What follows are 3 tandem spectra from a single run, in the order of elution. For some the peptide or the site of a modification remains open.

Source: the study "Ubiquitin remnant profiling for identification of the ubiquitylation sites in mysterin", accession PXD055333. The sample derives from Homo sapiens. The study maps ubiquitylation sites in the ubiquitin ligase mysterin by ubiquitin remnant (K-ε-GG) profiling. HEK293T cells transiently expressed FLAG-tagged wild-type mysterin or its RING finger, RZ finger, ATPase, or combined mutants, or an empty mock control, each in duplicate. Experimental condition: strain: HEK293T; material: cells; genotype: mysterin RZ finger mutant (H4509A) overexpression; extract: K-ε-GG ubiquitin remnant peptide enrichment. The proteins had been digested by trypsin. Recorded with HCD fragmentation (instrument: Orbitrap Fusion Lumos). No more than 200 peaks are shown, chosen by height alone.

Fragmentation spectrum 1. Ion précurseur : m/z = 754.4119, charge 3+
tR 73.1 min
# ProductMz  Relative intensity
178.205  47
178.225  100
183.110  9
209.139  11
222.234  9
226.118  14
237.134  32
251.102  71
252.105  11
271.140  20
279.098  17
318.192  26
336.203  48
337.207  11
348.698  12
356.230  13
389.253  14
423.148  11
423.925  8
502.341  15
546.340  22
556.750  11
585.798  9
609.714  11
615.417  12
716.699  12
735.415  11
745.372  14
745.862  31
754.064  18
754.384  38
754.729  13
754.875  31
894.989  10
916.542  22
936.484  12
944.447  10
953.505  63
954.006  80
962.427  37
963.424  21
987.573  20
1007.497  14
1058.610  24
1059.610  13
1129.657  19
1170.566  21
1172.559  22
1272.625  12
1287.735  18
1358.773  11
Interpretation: LK(+114.04)PQLLQGVYAMGFNRPSK 60% / anything else 40%
Peak assignments: 356.230 b2 | 546.340 b9++ | 585.798 y10++ | 936.484 y8 | 953.505 y17++ | 954.006 y17++ 13C | 1007.497 y9 | 1170.566 y10

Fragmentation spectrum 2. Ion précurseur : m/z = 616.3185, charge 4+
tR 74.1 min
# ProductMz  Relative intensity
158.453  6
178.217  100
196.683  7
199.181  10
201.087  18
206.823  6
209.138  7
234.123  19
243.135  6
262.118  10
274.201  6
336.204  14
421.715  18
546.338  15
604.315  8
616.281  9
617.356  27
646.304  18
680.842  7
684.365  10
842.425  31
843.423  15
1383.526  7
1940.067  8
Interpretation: HVVPLPDGK(+114.04)STDFLPVDC(+57.02)PVR 90%
Modifications: a diglycine remnant of ubiquitin on K9 and carbamidomethylation on C18
Calculated monoisotopic mass: 2461.2424 Da
Intensity explained: 33%
Protein: E3 ubiquitin-protein ligase RNF213 (RNF213, Q63HN8)
Order not fixed by the main ion series: H1-V3, P4-L5, P6-D12, F13-L14, P15-V16, D17-R21
Peak assignments: 209.138 a2 | 336.204 b3 | 421.715 y7++ | 546.338 b5 | 646.304 y5 | 680.842 b12++ | 842.425 y7 | 843.423 y7 13C

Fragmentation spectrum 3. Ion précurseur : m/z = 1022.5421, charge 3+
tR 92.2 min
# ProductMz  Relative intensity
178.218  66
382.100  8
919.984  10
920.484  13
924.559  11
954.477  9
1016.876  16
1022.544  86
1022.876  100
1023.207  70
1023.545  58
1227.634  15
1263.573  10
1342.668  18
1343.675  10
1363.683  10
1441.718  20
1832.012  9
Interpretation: GERLELLIDKTENLVDSSVTFK(+114.04)TTSR 60% / anything else 40%
Peak assignments: 919.984 b16++ | 920.484 b16++ 13C | 924.559 b8 | 1016.876 parent-NH3+++ | 1022.544 parent+++ | 1022.876 parent+++ 13C | 1023.207 parent+++ 13C2 | 1023.545 parent+++ 13C3 | 1227.634 y10 | 1342.668 y11 | 1343.675 y11 13C | 1441.718 y12